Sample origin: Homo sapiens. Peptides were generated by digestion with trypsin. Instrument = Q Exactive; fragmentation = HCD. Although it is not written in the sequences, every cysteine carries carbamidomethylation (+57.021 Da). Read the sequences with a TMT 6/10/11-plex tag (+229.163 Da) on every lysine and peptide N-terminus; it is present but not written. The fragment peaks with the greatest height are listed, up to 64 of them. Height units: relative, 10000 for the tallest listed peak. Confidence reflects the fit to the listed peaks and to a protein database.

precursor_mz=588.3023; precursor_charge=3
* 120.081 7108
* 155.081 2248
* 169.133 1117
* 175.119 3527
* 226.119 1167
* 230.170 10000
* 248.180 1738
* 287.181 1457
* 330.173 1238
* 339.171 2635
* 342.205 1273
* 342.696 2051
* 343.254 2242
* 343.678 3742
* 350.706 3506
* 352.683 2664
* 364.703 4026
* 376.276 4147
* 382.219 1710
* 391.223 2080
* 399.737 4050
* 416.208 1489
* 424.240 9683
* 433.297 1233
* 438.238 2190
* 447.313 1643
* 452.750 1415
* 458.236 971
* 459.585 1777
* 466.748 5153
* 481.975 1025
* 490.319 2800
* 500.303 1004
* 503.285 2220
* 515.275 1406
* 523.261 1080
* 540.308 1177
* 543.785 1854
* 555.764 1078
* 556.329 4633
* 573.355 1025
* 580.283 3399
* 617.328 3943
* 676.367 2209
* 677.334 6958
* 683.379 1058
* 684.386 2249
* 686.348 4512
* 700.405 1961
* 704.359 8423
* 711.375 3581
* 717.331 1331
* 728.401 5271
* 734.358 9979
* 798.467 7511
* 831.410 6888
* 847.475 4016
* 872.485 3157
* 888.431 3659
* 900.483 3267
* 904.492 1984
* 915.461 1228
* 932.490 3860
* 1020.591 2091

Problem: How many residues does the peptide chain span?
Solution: It contains 16 residues.

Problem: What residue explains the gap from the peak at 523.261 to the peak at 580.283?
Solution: The residue matching the gap of 57.022 is glycine (G), residue mass 57.021.

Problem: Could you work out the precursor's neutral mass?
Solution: 1761.885 Da, i.e. (m/z − 1.00728) × 3.

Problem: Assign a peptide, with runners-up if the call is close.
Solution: RGGGGNFGPGPGSNFR
How sure: firm
Lower-ranked matches: none close

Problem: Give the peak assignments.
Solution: 230.170 (whole tag), 734.358 (y7), 120.081 (imm. F), 677.334 (y6), 831.410 (y8), 728.401 (b6), 466.748 (b8 2+), 364.703 (b6 2+), 932.490 (b8), 888.431 (y9), 711.375 (b6-NH3), 175.119 (y1), 580.283 (y5), 339.171 (y6 2+), 438.238 (b7 2+), 904.492 (a8), 700.405 (a6), 543.785 (b10 2+), 416.208 (y8 2+), 515.275 (b9 2+), 717.331 (y7-NH3), 915.461 (b8-NH3), 540.308 (b4-NH3), 523.261 (y4), 458.236 (b8-NH3 2+)

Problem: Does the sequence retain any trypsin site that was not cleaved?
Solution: 1, on the C-terminal side of R1.